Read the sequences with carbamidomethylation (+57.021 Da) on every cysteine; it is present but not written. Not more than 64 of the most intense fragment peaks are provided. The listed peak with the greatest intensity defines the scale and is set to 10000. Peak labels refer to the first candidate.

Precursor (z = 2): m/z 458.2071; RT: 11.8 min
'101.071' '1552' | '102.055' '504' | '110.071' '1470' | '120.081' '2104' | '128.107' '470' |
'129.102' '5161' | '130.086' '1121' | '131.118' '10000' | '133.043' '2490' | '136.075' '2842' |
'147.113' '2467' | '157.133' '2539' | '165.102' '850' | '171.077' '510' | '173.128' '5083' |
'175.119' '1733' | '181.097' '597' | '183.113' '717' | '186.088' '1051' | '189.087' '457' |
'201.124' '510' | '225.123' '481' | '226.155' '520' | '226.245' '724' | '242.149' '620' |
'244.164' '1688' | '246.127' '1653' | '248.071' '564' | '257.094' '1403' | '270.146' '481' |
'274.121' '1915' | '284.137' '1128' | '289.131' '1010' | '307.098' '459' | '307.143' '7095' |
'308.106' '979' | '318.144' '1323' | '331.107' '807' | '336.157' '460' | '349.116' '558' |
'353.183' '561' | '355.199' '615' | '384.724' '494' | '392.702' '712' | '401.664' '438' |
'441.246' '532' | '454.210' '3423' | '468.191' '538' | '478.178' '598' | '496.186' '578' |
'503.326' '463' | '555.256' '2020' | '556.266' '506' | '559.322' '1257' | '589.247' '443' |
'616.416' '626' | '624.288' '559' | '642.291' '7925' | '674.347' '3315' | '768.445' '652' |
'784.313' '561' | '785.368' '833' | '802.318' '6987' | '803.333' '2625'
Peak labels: {"y1+": 147.11, "y2+": 307.14, "y3+": 454.21, "y4+": 555.26, "y5+": 642.29, "y6+": 802.32, "y6++": 401.66, "b2+": 274.12, "y1-H2O+": 129.10, "y1-NH3+": 130.09, "y2-H2O+": 289.13, "y6-H2O+": 784.31, "a2+": 246.13, "STF-H2O internal": 318.14, "CST-H2O internal": 331.11, "STF internal": 336.16, "CST internal": 349.12, "CSTF internal": 496.19, "Imm-F": 120.08, "Imm-C(cam)": 133.04}
Assignment: LCSTFCK [99%]
Chemical formula: C38H62N10O12S2 | Monoisotopic mass: 914.3990 Da | Error: +0.7 ppm | Matched intensity: 48% | Bonds covered: 6 of 6 | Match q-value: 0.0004 | Precursor neutral mass: 914.400 Da

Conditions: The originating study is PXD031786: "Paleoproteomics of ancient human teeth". organism=Homo sapiens. Sample conditions: material: ancient tooth. The protease here was trypsin. The experiment used Orbitrap Exploris 480 as its mass spectrometer.